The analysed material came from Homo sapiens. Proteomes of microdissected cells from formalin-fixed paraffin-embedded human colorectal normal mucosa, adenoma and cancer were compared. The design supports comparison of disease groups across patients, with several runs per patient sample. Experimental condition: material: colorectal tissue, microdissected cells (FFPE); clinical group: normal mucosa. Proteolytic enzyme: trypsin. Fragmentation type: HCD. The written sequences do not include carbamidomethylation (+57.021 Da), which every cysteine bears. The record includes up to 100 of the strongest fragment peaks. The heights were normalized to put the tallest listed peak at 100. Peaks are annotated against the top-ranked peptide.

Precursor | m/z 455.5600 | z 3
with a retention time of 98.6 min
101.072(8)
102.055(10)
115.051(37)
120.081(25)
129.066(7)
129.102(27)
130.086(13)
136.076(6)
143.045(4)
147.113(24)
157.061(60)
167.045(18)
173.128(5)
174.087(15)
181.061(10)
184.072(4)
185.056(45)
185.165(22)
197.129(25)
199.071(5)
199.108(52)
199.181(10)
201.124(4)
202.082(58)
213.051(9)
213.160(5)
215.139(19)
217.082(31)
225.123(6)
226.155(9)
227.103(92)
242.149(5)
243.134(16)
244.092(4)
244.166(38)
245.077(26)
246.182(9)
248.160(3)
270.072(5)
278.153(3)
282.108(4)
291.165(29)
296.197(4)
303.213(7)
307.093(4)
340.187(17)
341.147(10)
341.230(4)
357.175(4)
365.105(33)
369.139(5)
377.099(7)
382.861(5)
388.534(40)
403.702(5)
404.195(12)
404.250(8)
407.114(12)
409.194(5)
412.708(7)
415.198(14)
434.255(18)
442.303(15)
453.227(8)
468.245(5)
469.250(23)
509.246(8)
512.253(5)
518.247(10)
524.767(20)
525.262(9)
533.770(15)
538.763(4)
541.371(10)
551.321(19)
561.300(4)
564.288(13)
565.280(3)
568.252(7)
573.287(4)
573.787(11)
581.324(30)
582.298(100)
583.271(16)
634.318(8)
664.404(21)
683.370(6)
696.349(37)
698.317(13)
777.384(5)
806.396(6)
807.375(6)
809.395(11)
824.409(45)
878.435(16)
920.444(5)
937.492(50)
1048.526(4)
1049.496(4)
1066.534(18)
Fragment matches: 147.11 = y1 +K | 303.21 = y2 +R | 434.26 = y3 +M | 581.32 = y4 +F | 291.17 = y4 2+ | 696.35 = y5 +D | 824.41 = y6 +Q | 412.71 = y6 2+ | 937.49 = y7 +I | 469.25 = y7 2+ | 1066.53 = y8 +E | 533.77 = y8 2+ | 582.30 = y9 2+ +P | 388.53 = y9 3+ | 202.08 = b2 +SN | 129.10 = y1-H2O | 130.09 = y1-NH3 | 806.40 = y6-H2O | 807.38 = y6-NH3 | 403.70 = y6-H2O 2+ | 404.20 = y6-NH3 2+ | 1048.53 = y8-H2O | 524.77 = y8-H2O 2+ | 525.26 = y8-NH3 2+ | 573.29 = y9-H2O 2+ | 573.79 = y9-NH3 2+ | 184.07 = b2-H2O | 185.06 = b2-NH3 | 282.11 = b3-NH3 | 174.09 = a2 | 199.11 = int(PE-CO) | 215.14 = int(EI-CO) | 225.12 = int(EI-H2O) | 227.10 = int(PE) | 242.15 = int(IQ) | 243.13 = int(EI) | 244.09 = int(QD) | 340.19 = int(PEI) | 341.15 = int(NPE) | 357.18 = int(IQD) | 468.25 = int(PEIQ) | 583.27 = int(PEIQD) | 101.07 = immonium Q | 102.06 = immonium E | 120.08 = immonium F
Call: SNPEIQDFMRK
Reliability: high, 99%
Modifications: none; Elemental formula: C58H93N17O19S; Theoretical neutral mass: 1363.6554 Da; Matched intensity: 60%; Bonds covered: 9 of 10; Protein: Beta-hexosaminidase subunit alpha (HEXA, P06865); Organism: Homo sapiens; Residues the ladder does not order: S1-N2